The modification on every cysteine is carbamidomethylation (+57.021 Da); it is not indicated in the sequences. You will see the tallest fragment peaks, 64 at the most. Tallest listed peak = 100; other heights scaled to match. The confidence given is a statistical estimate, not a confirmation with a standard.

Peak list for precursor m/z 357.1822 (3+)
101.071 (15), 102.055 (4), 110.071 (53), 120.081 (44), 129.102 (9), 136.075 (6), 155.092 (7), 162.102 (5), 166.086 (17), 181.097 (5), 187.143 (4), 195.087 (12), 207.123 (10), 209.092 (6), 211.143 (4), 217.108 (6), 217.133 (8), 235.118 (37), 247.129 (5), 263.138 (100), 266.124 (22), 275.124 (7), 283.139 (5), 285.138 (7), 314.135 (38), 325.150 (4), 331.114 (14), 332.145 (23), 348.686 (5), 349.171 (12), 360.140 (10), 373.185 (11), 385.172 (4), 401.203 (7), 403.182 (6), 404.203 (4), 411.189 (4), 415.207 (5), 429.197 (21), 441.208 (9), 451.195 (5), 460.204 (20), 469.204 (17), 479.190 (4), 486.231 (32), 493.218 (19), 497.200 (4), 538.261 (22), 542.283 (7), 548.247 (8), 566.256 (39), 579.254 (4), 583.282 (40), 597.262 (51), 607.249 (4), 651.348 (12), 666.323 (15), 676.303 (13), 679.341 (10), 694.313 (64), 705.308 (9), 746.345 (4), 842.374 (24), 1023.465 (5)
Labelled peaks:
166.086 y1
263.138 y2
211.143 b2
542.283 b5
679.341 b6
404.203 b7²⁺
373.185 y3-H2O
705.308 y6-NH3
842.374 y7-NH3
651.348 a6
332.145 int(HGH)
403.182 int(HHQ)
429.197 int(PHGH)
460.204 int(GHHQ)
469.204 int(HGHH)
566.256 int(PHGHH)
694.313 int(PHGHHQ)
101.071 Q immonium
110.071 H immonium
120.081 F immonium
Assignment: LPHGHHQPF
Assignment confidence: 0.98
Mods: none
Molecular formula: C50H68N16O11
Explained intensity: 50%
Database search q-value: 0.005
Order not fixed by the main ion series: L1-P2, H3-H5

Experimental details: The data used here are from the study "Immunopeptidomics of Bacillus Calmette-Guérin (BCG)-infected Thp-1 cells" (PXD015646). The sample: organism: Homo sapiens infected with Mycobacterium bovis BCG; strain: THP-1; material: macrophage-like cells (PMA-differentiated); treatment: infection with BCG-GFP; extract: HLA class I-bound peptides (W6/32 immunoprecipitation); fraction: pooled even HPLC fractions. Which protease was used? None; the peptides were measured undigested. Measured on Orbitrap Fusion Lumos.